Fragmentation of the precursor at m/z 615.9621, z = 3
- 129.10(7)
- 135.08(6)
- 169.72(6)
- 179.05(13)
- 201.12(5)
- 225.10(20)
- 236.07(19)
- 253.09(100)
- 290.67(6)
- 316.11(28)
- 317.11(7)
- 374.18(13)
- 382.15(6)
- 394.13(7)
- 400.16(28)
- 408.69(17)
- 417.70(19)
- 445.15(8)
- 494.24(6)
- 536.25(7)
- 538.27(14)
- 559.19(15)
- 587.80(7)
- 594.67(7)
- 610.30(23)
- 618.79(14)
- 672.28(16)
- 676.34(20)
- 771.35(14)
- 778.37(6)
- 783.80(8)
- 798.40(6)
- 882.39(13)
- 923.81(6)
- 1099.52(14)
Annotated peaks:
179.05	y1 +C(+57.02)
316.11	y2 +H
445.15	y3 +E
559.19	y4 +N
672.28	y5 +L
771.35	y6 +V
1099.52	y9 +SLQ
618.79	y10 2+ +H
253.09	b2 +DH
400.16	b3 +F
610.30	b5 +PI
374.18	b6 2+ +H
417.70	b7 2+ +S
538.27	b9 2+ +LQ
587.80	b10 2+ +V
882.39	y7-NH3
382.15	b3-H2O
408.69	b7-H2O 2+
225.10	a2
201.12	int. SL
494.24	int. LNEH
Possible identities:
#1 DHFPIHSLQVLNEHC(+57.02) (prob. 99%)
Molecular formula: C81H120N24O24S
Monoisotopic mass: 1844.8628 Da
Error: +0.9 ppm
Intensity explained: 77%
Cleavages seen: 11 of 14
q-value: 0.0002
Source protein: WD repeat-containing protein 26 (LOC113497806, A0A7E5VZ16)
Neutral mass: 1844.864 Da

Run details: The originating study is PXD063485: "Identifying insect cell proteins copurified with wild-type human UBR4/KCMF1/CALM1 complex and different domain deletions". Biological source: Trichoplusia ni. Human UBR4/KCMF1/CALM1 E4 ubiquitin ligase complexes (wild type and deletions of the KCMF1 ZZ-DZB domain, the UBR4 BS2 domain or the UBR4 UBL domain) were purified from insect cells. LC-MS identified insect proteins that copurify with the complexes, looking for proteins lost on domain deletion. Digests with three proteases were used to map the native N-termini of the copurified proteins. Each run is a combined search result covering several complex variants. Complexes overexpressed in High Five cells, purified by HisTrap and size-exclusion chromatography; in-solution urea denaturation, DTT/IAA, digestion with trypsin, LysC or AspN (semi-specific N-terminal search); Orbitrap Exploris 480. Proteolytic enzyme: Asp-N. Recorded with HCD fragmentation (instrument: Orbitrap Exploris 480).